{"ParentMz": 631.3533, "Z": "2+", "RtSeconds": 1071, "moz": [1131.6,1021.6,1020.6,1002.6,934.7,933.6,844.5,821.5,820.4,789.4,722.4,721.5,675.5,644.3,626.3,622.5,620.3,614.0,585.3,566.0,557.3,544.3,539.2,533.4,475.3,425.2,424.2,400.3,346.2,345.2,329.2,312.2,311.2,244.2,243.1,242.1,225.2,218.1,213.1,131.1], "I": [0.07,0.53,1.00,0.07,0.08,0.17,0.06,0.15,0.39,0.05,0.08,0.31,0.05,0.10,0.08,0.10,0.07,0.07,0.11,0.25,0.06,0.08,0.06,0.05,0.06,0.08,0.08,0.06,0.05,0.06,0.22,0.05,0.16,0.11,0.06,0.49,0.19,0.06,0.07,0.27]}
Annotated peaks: y10 (1020.6), y10 isotope (1021.6), b2 (242.1), y8 (820.4), y7 (721.5), y11-H2O++ (566.0), b3 (329.2), b2-NH3 (225.2), y9 (933.6), b3-H2O (311.2), y8 isotope (821.5), y2 (244.2), prec-H2O++ (622.5), b4-NH3 (425.2), b4-H2O (424.2), y7 isotope (722.4), y9 isotope (934.7), y6 (620.3), y10-H2O (1002.6), y11-NH3 (1131.6), y3 (345.2), y5 (533.4)
Best hit: IQSIVTSSTTPK
Certainty: 99%
Mods: none
Elemental formula: C54H96N14O20
Theoretical neutral mass: 1260.6925 Da
Mass error: -0.4 ppm
Matched intensity: 77%
Bonds covered: 8 of 11
Source protein: cellulase (Ccel_1060, B8I9G0)
Taxon: Ruminiclostridium cellulolyticum
Precursor neutral mass: 1260.692 Da
Peptide ends: one end was not made by the enzyme
Residues the ladder does not order: I1-Q2, S8-T9, P11-K12

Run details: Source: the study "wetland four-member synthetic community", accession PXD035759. Conditions of this sample: organism: Ruminiclostridium cellulolyticum + Desulfovibrio vulgaris + Methanospirillum hungatei + Methanosaeta concilii; strain: H10 + Hildenborough + JF-1 + GP6; material: cells (quad-culture cell pellet); medium: modified VM medium with 10 g/L cellulose. Proteolysis: trypsin. The mass spectrometer used was LTQ Orbitrap Elite, with HCD as the fragmentation method. The fragment scans are low resolution (about ±0.5 m/z).